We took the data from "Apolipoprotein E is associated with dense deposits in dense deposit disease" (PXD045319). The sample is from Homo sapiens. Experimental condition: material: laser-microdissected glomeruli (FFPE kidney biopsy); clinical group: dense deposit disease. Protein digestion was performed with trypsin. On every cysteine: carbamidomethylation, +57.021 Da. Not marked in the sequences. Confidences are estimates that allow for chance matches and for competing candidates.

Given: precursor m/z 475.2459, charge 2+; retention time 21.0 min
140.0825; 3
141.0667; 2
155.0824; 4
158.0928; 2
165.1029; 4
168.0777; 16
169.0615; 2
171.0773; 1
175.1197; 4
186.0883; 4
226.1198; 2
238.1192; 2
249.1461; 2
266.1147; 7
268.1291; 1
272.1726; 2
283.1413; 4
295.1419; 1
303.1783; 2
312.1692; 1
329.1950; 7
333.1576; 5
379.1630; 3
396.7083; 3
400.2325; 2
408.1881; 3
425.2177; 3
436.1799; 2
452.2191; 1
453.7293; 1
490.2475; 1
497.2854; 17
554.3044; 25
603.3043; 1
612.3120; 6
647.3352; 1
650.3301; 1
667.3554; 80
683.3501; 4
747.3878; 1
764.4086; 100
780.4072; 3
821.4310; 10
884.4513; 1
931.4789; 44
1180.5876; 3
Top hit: ANSYKNPR
Confidence: fair
Peak assignments:
764.41: y6
497.29: y4-17
168.08: b2-18
175.12: y1
186.09: b2
408.19: a4
436.18: b4
169.06: b2-17
158.09: a2
249.15: y4-17^2
272.17: y2
747.39: y6-17